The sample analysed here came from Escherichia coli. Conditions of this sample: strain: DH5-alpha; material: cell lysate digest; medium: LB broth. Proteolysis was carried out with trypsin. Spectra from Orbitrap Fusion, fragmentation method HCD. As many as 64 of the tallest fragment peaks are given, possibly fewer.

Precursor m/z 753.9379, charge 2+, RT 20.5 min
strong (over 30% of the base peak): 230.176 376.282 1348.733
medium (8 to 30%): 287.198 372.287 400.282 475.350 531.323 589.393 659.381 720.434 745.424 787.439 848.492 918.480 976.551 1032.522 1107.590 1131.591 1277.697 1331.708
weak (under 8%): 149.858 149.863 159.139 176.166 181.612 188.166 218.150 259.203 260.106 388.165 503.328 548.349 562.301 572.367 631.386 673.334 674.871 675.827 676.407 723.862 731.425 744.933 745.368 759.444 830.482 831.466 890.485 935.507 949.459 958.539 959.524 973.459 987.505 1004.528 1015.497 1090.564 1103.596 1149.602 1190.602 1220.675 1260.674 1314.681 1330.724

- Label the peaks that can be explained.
  376.28 y1 +K[TMT6plex], 475.35 y2 +V, 589.39 y3 +N, 720.43 y4 +M, 848.49 y5 +Q, 976.55 y6 +Q, 1107.59 y7 +M, 1220.68 y8 +I, 287.20 b1 +[TMT6plex]-G, 400.28 b2 +I, 531.32 b3 +M, 659.38 b4 +Q, 787.44 b5 +Q, 918.48 b6 +M, 1032.52 b7 +N, 1131.59 b8 +V, 572.37 y3-17, 831.47 y5-17, 959.52 y6-17, 1090.56 y7-17, 1015.50 b7-17, 259.20 a1, 372.29 a2, 503.33 a3, 631.39 a4, 759.44 a5, 890.49 a6, 1004.53 a7, 1103.60 a8, 744.93 precursor-18^2, 745.42 precursor-17^2, 260.11 int. MQ, 388.17 int. MQQ

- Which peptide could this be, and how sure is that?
  [TMT6plex]-GIMQQMNVK[TMT6plex]
Chance of being right: 0.99
Next best: none

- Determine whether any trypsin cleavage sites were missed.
  No site was missed.

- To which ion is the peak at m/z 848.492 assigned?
  The peak at m/z 848.492 is assigned to y5, which represents the last 5 residues (QMNVK), charge 1+.

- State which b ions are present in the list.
  b1, b2, b3, b4, b5, b6, b7 and b8.

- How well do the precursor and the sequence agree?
  Against the calculated m/z of 753.9305, the error is +9.9 ppm.